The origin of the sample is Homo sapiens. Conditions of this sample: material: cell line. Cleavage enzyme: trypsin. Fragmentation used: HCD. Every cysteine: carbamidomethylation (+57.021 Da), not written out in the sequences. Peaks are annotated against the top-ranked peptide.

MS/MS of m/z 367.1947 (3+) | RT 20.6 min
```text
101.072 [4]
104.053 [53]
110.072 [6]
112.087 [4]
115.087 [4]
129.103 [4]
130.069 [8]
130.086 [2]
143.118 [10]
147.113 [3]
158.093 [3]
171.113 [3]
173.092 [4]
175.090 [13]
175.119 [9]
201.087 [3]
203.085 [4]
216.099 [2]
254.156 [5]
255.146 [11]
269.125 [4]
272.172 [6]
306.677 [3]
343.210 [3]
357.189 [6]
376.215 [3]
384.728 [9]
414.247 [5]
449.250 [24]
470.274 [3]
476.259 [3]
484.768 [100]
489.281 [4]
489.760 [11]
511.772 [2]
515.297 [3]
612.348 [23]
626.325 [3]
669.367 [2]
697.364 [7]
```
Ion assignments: 175.119 [y1 +R] | 272.172 [y2 +P] | 343.210 [y3 +A] | 414.247 [y4 +A] | 515.297 [y5 +T] | 612.348 [y6 +P] | 306.677 [y6^2+] | 384.728 [y7^2+ +R] | 449.250 [y8^2+ +E] | 484.768 [y9^2+ +A] | 203.085 [b2 +MA] | 158.093 [y1-NH3] | 255.146 [y2-NH3] | 376.215 [y7-NH3^2+] | 476.259 [y9-NH3^2+] | 175.090 [a2] | 173.092 [internal-TA] | 201.087 [internal-AE] | 357.189 [internal-AER] | 104.053 [M immonium] | 112.087 [R-NH3 immonium]
Likeliest peptide: MAERPTAAPR
Match probability: 0.99
Competing matches: none found
Modifications: none
Elemental formula: C45H78N16O14S
Precursor error: +1.7 ppm
Source protein: Anillin (ANLN, Q9NQW6)
Taxon: Homo sapiens
Neutral mass: 1098.562 Da
Residues the ladder does not order: none